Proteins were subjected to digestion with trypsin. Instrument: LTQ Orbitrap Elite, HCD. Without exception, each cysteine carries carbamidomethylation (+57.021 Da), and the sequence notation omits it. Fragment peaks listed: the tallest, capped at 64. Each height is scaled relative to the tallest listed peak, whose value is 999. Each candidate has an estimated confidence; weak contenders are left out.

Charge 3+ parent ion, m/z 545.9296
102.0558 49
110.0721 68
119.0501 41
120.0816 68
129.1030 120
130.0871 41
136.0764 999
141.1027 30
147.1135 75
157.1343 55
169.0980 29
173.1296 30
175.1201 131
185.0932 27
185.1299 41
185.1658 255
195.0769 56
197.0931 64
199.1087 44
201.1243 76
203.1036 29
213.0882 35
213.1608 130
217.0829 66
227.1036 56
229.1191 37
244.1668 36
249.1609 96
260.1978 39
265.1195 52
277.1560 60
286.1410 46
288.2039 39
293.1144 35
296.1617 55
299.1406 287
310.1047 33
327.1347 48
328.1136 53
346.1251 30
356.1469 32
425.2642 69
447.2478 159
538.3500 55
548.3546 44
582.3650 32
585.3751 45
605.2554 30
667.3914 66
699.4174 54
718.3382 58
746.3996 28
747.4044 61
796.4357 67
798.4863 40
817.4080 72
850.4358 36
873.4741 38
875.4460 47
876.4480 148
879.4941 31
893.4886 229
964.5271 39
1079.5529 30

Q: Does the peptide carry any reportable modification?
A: No modification to report.

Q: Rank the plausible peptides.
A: YYETDAPEEIHLR
P(correct): 99%
Alternatives: none close

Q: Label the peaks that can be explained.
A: 175.1201 = y1+, 288.2039 = y2+, 425.2642 = y3+, 538.3500 = y4+, 667.3914 = y5+, 796.4357 = y6+, 893.4886 = y7+, 447.2478 = y7++, 964.5271 = y8+, 1079.5529 = y9+, 327.1347 = b2+, 299.1406 = a2+, 141.1027 = AP-CO internal, 169.0980 = AP internal, 199.1087 = PE-CO internal, 217.0829 = TD internal, 227.1036 = PE internal, 265.1195 = YE-CO internal, 293.1144 = YE internal, 328.1136 = ETD-H2O internal, 346.1251 = ETD internal, 356.1469 = PEE internal, 102.0558 = imm(E), 110.0721 = imm(H), 136.0764 = imm(Y)

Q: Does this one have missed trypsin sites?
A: None present.

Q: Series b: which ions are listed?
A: b2.